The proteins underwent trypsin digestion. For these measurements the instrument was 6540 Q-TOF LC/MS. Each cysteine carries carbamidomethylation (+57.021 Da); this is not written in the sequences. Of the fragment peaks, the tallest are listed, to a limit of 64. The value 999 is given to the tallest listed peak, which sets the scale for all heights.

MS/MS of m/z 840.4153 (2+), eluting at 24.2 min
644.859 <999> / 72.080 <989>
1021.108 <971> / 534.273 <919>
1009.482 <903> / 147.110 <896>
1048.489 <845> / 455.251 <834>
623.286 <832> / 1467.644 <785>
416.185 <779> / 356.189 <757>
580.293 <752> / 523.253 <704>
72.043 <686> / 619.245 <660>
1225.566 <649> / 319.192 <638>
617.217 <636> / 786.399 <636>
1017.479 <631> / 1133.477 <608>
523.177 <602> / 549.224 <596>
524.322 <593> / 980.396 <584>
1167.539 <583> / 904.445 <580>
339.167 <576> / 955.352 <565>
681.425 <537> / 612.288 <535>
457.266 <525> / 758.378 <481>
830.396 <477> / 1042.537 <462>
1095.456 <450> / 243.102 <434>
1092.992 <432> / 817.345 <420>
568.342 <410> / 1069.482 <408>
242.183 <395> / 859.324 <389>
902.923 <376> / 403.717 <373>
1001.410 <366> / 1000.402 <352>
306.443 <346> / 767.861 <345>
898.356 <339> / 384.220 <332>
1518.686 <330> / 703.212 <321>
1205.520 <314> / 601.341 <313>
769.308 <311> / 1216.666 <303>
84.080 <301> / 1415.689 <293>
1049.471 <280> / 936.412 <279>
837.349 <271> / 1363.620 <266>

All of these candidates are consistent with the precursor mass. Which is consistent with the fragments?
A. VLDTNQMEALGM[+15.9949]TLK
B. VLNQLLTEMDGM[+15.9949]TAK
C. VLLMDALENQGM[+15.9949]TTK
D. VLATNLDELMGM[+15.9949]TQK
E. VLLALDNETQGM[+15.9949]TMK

B: VLNQLLTEMDGM[+15.9949]TAK. Matched b and y fragment ions: 3 for A, 11 for B, 4 for C, 4 for D and 2 for E.

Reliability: very likely
Alternatives: VLNQLLTEM[+15.9949]DGMTAK (long shot)
Assigned peaks under the best match:
72.080 imm V
84.080 imm K-NH3
147.110 y1
319.192 y3
356.189 int LNQ
455.251 b4
523.253 y5
568.342 b5
681.425 b6
769.308 y7
898.356 y8
1042.537 b9
1048.489 y10-CH4SO
1095.456 y10-NH3
1225.566 y11
1467.644 y13